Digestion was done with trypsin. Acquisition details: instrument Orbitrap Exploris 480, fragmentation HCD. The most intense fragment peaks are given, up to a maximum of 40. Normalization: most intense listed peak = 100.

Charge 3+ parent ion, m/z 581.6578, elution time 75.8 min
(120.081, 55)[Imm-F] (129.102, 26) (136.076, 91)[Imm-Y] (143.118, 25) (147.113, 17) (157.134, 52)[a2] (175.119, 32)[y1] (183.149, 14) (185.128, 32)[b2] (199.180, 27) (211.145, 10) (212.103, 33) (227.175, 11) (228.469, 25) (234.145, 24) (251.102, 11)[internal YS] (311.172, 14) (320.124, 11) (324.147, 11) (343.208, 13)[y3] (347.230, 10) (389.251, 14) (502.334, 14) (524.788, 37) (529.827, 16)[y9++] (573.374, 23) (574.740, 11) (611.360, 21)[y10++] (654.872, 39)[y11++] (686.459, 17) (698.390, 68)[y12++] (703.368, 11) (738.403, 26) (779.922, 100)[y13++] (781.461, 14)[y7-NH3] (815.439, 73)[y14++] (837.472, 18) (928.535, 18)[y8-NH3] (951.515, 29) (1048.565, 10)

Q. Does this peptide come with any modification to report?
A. The answer is no.

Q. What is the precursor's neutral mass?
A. The expression (m/z − 1.00728) × 3 evaluates to 1741.952 Da.

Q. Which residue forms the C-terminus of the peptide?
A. That is arginine (R).

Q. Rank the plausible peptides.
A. IAYSSYIFSLVRPAR 99%

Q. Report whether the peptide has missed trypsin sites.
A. There are none.

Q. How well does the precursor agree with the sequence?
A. The calculated m/z comes out at 581.6578, for an error of 0.0 ppm.